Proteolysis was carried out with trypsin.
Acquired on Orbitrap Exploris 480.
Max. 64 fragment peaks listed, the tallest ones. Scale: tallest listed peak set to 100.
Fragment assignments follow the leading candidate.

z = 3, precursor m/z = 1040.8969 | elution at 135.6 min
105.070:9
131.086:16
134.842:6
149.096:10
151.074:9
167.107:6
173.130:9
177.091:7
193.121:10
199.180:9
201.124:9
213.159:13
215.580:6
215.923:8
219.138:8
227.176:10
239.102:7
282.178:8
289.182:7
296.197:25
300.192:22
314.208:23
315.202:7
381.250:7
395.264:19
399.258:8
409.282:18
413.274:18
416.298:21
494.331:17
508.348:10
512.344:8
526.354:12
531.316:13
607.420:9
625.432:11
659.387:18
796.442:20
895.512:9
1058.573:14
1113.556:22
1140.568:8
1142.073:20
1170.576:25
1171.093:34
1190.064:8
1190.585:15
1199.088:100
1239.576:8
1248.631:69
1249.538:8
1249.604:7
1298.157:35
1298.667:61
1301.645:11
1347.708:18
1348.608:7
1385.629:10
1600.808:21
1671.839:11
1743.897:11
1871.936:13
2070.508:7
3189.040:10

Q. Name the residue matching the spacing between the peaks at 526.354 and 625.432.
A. The gap is 99.078, which matches valine (V), residue mass 99.068.

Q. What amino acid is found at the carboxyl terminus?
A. That is lysine (K).

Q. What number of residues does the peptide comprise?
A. A total of 30 residues.

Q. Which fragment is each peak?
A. 416.298 is y3, 531.316 is y4, 659.387 is y5, 796.442 is y6, 895.512 is y7, 1058.573 is y8, 1301.645 is y10, 1600.808 is y13, 1671.839 is y14, 1871.936 is y16, 1113.556 is y20++, 1142.073 is y21++, 1170.576 is y22++, 1199.088 is y23++, 1248.631 is y24++, 1298.157 is y25++, 1347.708 is y26++, 227.176 is b2, 314.208 is b3, 526.354 is b5, 625.432 is b6, 1190.585 is y23-NH3++, 296.197 is b3-H2O, 409.282 is b4-H2O, 508.348 is b5-H2O, 607.420 is b6-H2O, 199.180 is a2, 173.130 is LS-CO internal, 201.124 is LS internal, 213.159 is IV internal, 300.192 is SIV internal, 399.258 is SIVV internal, 413.274 is LSIV internal, 1298.667 is y25++ 13C

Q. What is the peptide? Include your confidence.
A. LLSIVVVGGGPTGVEAAGELQDYVHQDLRK
Match confidence: 0.99